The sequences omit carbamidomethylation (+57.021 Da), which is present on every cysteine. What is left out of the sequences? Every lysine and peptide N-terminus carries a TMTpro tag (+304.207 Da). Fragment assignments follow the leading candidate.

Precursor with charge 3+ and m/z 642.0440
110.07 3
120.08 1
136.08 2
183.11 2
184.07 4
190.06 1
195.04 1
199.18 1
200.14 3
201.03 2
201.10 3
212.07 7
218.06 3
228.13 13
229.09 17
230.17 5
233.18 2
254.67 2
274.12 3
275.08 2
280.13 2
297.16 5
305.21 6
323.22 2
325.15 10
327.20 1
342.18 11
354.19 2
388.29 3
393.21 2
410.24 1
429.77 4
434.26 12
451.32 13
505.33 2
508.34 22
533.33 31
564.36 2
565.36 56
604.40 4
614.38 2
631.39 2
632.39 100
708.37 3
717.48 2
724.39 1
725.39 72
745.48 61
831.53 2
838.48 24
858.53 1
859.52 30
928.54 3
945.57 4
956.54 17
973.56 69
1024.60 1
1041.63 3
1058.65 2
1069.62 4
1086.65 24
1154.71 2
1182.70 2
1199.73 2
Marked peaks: 451.32 -> y1 +K, 508.34 -> y2 +G, 254.67 -> y2^2, 565.36 -> y3 +G, 725.39 -> y4 +C, 838.48 -> y5 +L, 434.26 -> b1 +E, 533.33 -> b2 +V, 632.39 -> b3 +V, 745.48 -> b4 +I, 859.52 -> b5 +N, 973.56 -> b6 +N, 1086.65 -> b7 +L, 1199.73 -> b8 +L, 708.37 -> y4-17, 614.38 -> b3-18, 956.54 -> b6-17, 1069.62 -> b7-17, 1182.70 -> b8-17, 505.33 -> a2, 604.40 -> a3, 717.48 -> a4, 831.53 -> a5, 945.57 -> a6, 1058.65 -> a7, 190.06 -> internal CG-28, 200.14 -> internal IN-28, 201.10 -> internal NN-28, 218.06 -> internal CG, 228.13 -> internal IN, 229.09 -> internal NN, 274.12 -> internal LC, 275.08 -> internal CGG, 327.20 -> internal VIN, 342.18 -> internal INN, 305.21 -> cleaved tag
Peptide: EVVINNLLCGGK (0.99)
Theoretical neutral mass: 1923.1109 Da | Intensity explained: 89% | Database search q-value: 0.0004 | Taxon: Python bivittatus | Stretches of unproven order: none

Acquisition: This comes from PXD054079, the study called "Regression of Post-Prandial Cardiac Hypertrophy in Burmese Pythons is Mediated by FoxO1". Sample source (organism): Python bivittatus. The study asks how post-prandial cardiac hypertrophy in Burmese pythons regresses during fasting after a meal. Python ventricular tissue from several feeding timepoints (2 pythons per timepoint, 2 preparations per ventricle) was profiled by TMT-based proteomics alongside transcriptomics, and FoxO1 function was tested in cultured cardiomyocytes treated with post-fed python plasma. Proteolysis was carried out with trypsin. The mass spectrometer was Q Exactive HF-X. The software merged each recognised isotope cluster into one peak at charge 1.